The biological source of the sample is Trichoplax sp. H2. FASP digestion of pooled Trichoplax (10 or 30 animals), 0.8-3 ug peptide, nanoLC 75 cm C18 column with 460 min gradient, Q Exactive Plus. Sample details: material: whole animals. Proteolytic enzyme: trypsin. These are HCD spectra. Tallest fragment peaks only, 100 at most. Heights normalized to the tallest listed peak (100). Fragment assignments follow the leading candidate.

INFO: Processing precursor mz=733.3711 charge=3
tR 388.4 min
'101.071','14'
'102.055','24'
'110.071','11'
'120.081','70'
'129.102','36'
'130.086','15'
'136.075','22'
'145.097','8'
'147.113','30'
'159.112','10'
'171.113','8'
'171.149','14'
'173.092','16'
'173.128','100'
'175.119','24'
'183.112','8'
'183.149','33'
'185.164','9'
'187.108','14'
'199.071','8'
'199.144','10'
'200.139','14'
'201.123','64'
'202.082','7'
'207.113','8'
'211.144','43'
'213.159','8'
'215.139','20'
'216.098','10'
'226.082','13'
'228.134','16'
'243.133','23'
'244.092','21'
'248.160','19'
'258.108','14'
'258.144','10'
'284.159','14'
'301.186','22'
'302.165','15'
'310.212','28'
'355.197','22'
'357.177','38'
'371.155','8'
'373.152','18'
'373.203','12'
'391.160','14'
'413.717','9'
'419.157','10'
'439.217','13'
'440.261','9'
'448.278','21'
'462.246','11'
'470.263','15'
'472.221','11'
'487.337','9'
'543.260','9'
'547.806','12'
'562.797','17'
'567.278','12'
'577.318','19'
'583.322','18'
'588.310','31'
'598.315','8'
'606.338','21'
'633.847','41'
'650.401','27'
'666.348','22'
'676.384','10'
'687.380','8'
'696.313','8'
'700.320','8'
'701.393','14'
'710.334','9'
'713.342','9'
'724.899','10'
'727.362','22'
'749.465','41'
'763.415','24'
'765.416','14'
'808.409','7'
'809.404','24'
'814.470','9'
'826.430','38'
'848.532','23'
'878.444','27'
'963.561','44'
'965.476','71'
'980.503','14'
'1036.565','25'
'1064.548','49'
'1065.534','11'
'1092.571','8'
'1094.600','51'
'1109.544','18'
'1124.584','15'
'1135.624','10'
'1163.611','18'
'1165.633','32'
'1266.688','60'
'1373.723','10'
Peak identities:
y1+ +K 147.113
y3+ +YE 439.217
y4+ +Q 567.278
y5+ +V 666.348
y6+ +V 765.416
y8+ +SQ 980.503
y9+ +E 1109.544
b2+ +EN 244.092
b3+ +F 391.160
y1-H2O+ 129.102
y1-NH3+ 130.086
y2-H2O+ 258.144
b2-H2O+ 226.082
b3-H2O+ 373.152
b4-H2O+ 472.221
b5-H2O+ 543.260
a1+ 102.055
a2+ 216.098
precursor-H2O+++ 727.362
Q immonium 101.071
F immonium 120.081
Y immonium 136.075
Candidate: ENFVALSNTLESQVVQYEK (99%)
Mods: none
Formula: C97H152N24O34
Calculated monoisotopic mass: 2197.0903 Da
Precursor error: +0.5 ppm
Backbone bonds with an ion: 9 of 18
Residues whose order the peaks leave open: E1-N2, V4-L10, S12-Q13, Y17-E18
Probably co-isolated: IENIQEVPLVVSDSVESITK, 3+, precursor 733.73. Ions: b2+ 243.133, y2+ 248.160, b3+ 357.177, y4+ 448.278, b4+ 470.263, y5+ 577.318, b5+ 598.315, y6+ 676.384, y7+ 763.415, b7+ 826.430, y8+ 878.444, y9+ 965.476, b9+ 1036.565, y10+ 1064.548, y11+ 1163.611